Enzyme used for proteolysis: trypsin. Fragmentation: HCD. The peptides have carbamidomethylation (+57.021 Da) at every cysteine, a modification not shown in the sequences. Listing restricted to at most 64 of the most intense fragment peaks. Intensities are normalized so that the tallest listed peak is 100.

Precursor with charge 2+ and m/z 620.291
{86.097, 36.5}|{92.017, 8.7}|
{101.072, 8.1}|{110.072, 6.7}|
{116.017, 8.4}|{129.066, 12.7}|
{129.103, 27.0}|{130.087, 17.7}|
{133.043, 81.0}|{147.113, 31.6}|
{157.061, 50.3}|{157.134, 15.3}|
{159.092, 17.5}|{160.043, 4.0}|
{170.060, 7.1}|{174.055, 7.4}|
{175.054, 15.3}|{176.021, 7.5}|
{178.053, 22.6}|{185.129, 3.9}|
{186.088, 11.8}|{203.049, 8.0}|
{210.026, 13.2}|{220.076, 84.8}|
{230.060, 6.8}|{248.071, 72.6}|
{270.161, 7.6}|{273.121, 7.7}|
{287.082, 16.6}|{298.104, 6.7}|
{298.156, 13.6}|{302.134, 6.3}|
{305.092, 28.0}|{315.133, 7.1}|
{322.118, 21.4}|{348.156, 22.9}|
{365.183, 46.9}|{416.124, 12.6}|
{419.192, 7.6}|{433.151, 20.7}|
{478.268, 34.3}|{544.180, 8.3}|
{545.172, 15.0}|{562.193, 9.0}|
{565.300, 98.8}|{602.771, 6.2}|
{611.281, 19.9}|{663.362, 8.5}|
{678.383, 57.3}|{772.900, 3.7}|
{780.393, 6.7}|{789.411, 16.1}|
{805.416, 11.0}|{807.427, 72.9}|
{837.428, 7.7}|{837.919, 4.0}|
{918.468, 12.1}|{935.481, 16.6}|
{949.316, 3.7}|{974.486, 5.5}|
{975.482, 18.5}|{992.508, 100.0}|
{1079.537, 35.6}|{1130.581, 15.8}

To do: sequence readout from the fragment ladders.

Neutral precursor mass: 1238.567 Da, from m/z 620.291 at charge 2+.

y ladder, starting at 19.018 for water plus a proton, read from the C-terminus:
y1 147.113: +128.095 = K
y? 365.183: +218.070 = a gap (could be A + M(+15.99), or M + S, in either order)
y? 478.268: +113.085 = L/I
y? 565.300: +87.032 = S
y? 678.383: +113.083 = L/I
y? 807.427: +129.044 = E
y? 935.481: +128.054 = Q
y? 992.508: +57.027 = G
y? 1079.537: +87.029 = S
What is left from the last y ion to MH+: 160.04 = C(+57.02)

Reading the b ions from the N-terminus, with a proton (1.007) as the start:
b2 248.071: +247.064 = a gap (could be C(+57.02) + S, in either order)
b3 305.092: +57.021 = G
b4 433.151: +128.059 = Q
b5 562.193: +129.042 = E

The steps fix CSGQELSL{218.070}K, where a mass stands for residues that they leave open. Read L as L or I.

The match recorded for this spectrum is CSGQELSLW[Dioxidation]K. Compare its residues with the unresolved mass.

218.070: W[Dioxidation], 218.069 by calculation
Whole peptide: calculated 1238.560 Da, measured 1238.567.

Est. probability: 0.90
Annotated peaks:
ion	m/z
immonium L/I	86.097
immonium Q	101.072
y1-H2O	129.103
y1-NH3	130.087
a1	133.043
y1	147.113
immonium W	159.092
internal GQ	186.088
a2	220.076
b2-H2O	230.060
b2	248.071
internal SGQ	273.121
b3-H2O	287.082
b3	305.092
internal GQE	315.133
y2-NH3	348.156
y2	365.183
b4-NH3	416.124
internal SLW[Dioxidation]	419.192
b4	433.151
y3	478.268
b5-H2O	544.180
b5-NH3	545.172
b5	562.193
y4	565.300
precursor-H2O(2+)	611.281
y5	678.383
y6-H2O	789.411
y6	807.427
y7-NH3	918.468
y7	935.481
y8-NH3	975.482
y8	992.508
y9	1079.537